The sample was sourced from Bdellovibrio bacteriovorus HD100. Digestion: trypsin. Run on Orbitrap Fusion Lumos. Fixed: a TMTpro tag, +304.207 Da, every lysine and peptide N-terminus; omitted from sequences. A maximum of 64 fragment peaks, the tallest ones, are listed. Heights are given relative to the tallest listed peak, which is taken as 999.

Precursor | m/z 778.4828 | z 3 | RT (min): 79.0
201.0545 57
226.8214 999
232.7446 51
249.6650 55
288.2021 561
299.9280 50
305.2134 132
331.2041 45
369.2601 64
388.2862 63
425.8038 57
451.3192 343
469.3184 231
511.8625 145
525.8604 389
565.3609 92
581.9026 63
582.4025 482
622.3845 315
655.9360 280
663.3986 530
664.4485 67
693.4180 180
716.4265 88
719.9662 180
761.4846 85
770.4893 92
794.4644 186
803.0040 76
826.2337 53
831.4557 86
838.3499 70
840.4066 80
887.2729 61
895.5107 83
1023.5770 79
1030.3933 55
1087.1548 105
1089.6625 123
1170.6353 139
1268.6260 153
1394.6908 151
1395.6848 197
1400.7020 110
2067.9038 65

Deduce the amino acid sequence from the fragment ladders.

Precursor m/z = 778.4828, charge = 3+, neutral mass = 2332.427 Da.

y ladder (C-terminus first), start = water + proton (19.018):
y1 451.3192: +432.3014 = K(+304.21)
y2 565.3609: +114.0417 = N
y3 622.3845: +57.0236 = G
y4 693.4180: +71.0335 = A
y5 794.4644: +101.0464 = T
y6 895.5107: +101.0463 = T
y7 1023.5770: +128.0663 = Q
y8 1170.6353: +147.0583 = F
Remaining mass between the last y ion and MH+: 1162.80 = a gap that this step does not resolve

What the steps support is [1162.80 Da]FQTTAGNK; they leave the rest open.

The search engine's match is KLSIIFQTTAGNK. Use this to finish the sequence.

- (tmtpro)-K(tmtpro)LSII: calculated 1162.793, observed 1162.80
The whole peptide comes to 2332.430 Da, against 2332.427 measured.

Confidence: very strong
Fragment assignments: 305.2134 [intact tag], 369.2601 [b1++], 425.8038 [b2++], 451.3192 [y1+], 469.3184 [b3++], 525.8604 [b4++], 565.3609 [y2+], 582.4025 [b5++], 622.3845 [y3+], 655.9360 [b6++], 693.4180 [y4+], 719.9662 [b7++], 761.4846 [b8-H2O++], 770.4893 [b8++], 794.4644 [y5+], 895.5107 [y6+], 1023.5770 [y7+], 1170.6353 [y8+]